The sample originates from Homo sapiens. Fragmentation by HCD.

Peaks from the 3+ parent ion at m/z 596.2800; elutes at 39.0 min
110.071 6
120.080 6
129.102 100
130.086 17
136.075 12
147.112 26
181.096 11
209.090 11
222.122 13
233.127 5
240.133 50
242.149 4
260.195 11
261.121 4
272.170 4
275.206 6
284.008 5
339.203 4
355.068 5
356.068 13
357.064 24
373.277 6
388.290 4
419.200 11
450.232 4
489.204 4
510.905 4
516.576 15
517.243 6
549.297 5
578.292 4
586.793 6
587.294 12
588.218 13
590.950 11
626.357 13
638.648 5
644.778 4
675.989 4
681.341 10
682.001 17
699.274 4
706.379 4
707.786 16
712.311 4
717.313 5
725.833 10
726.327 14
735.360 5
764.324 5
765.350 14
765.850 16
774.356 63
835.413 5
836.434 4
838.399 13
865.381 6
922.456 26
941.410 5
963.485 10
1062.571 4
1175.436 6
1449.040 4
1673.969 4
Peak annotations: y1 +K (147.112), y2 +L (260.195), y3 +L (373.277), y6 +MSD (706.379), y7 +E (835.413), y8 +S (922.456), y12 2+ (725.833), y13 2+ +P (774.356), y13 3+ (516.576), y14 2+ +K (838.399), b2 +[Gln->pyro-Glu]-QK (240.133), b7 (865.381), b12 2+ (707.786), b13 2+ +L (764.324), y1-H2O (129.102), y1-NH3 (130.086), y12-NH3 2+ (717.313), y13-H2O 2+ (765.350), y13-NH3 2+ (765.850), b2-H2O (222.122), b12-NH3 2+ (699.274), PY-CO internal (233.127), PY internal (261.121), PYNN internal (489.204), imm(H) (110.071), imm(Y) (136.075), y12 2+ isotope (726.327)
Sequences that fit:
* [Gln->pyro-Glu]-QKPYNNHSEMSDLLK (99%)
Modifications: cyclisation to pyroglutamate on the N-terminus; Molecular formula: C77H119N21O26S; Precursor error: -9.7 ppm; Explained intensity: 63%; Bond coverage: 9 of 14; Neutral mass: 1785.818 Da; Residues the ladder does not order: Y4-H7, M10-D12